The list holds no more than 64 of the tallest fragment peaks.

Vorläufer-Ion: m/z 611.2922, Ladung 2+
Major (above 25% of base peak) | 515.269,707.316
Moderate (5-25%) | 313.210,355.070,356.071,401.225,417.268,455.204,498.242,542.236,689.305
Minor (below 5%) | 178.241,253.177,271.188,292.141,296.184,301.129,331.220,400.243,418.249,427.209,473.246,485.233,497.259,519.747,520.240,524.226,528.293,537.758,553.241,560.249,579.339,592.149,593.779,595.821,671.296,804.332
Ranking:
1) RRSDPGHYSF (confident, 99%)
Modified residues: none | Formula: C53H76N18O16 | Monoisotopic mass: 1220.5687 Da | Matched intensity: 79% | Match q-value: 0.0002 | Order taken from the database: P5-G6, H7-Y8, S9-F10
Fragment annotation: y4 at 553.241, y6 at 707.316, b2 at 313.210, b3 at 400.243, b4 at 515.269, b8++ at 485.233, y6-H2O at 689.305, y7-H2O at 804.332, b2-NH3 at 296.184, b4-H2O at 497.259, b4-NH3 at 498.242, b9-H2O++ at 519.747, b9-NH3++ at 520.240, int PGH at 292.141, int HY at 301.129, int PGHY at 455.204, int PGHYS at 542.236

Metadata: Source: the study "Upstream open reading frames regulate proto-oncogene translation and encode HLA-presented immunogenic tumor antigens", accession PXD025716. The biological material was derived from Homo sapiens. Conditions of this sample: material: CD34-enriched hematopoietic progenitor cells from mobilized blood; clinical group: benign (no hematological malignancy); extract: HLA class I peptides (W6/32 immunoaffinity); method: nano-LC-MS/MS, Orbitrap Fusion Lumos, CID, positive. Enzyme field: none; sample not digested. These are CID spectra.